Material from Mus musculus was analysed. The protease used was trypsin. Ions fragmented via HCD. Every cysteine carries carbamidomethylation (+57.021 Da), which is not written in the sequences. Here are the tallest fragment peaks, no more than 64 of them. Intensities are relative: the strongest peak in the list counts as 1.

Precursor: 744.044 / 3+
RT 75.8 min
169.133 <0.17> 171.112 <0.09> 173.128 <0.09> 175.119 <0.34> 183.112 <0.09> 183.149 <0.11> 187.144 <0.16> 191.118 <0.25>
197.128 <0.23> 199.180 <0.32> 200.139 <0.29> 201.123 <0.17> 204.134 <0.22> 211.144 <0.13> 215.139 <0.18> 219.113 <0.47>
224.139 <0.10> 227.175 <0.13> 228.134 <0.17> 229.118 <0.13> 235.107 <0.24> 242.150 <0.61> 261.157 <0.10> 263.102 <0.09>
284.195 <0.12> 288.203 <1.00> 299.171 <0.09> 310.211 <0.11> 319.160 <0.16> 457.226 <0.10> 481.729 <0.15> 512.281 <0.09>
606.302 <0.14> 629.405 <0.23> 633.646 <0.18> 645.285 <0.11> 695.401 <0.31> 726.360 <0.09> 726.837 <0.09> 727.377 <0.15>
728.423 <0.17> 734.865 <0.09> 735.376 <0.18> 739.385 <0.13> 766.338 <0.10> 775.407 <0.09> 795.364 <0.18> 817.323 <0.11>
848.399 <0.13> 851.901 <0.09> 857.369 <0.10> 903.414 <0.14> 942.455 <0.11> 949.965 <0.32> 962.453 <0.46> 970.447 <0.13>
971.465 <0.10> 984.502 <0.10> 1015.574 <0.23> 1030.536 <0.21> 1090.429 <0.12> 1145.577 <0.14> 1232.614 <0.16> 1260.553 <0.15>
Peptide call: FALPVLHGFITMHSCSIN[Deamidated]GK
Probability: 0.90
Modified residues: deamidation on N18
Chemical formula: C101H156N26O27S2
Theoretical neutral mass: 2229.1075 Da
Bonds covered: 8 of 19
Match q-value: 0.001
Protein's organism: Mus musculus
Observed mass: 2229.110 Da
Stretches of unproven order: F1-A2, P4-V5, G8-H13, S14-I17, G19-K20
Assignments: 219.113 b2 | 949.965 y17^2 | 191.118 a2 | 204.134 y2 | 795.364 y14^2 | 633.646 y17^3 | 319.160 y3 | 766.338 y7 | 851.901 y15^2 | 726.837 y13^2